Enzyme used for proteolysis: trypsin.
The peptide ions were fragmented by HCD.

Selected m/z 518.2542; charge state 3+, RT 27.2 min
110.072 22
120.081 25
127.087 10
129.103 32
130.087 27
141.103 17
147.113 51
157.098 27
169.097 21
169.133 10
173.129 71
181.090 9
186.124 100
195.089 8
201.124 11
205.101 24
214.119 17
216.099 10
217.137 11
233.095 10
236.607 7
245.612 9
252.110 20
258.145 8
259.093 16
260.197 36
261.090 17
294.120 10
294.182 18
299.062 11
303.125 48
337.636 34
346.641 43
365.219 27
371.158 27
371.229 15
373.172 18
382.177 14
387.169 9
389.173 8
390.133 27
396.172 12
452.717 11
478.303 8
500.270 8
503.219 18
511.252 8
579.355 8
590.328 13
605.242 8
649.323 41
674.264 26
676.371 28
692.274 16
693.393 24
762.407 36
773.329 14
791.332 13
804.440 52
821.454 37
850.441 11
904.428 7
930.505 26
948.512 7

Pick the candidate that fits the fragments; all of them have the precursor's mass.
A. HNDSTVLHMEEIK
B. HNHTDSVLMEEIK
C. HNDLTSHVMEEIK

Option B.

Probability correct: 99%
Explained peaks: y1 (147.113), y2 (260.197), y5 (649.323), y6 (762.407), y8 (948.512), b2 (252.110), b3 (389.173), b3 2+ (195.089), b4 2+ (245.612), b5 (605.242), b5 2+ (303.125), b6 (692.274), b6 2+ (346.641), b7 2+ (396.172), b8 (904.428), b8 2+ (452.717), y1-H2O (129.103), y1-NH3 (130.087), y3-H2O (371.229), y4-H2O (500.270), y8-H2O (930.505), b3-H2O (371.158), b4-H2O 2+ (236.607), b5-H2O 2+ (294.120), b6-H2O (674.264), b6-H2O 2+ (337.636), b7-H2O (773.329), b7-H2O 2+ (387.169), internal ME-CO (233.095), internal EE (259.093), internal ME (261.090), internal MEE (390.133), internal LMEE (503.219), imm(H) (110.072)
Probably mixed in: NVQNTIAFK [z=2] - b2 (214.119), y2 (294.182), y3 (365.219), y4 (478.303), y5 (579.355), y6 (693.393), y7 (821.454)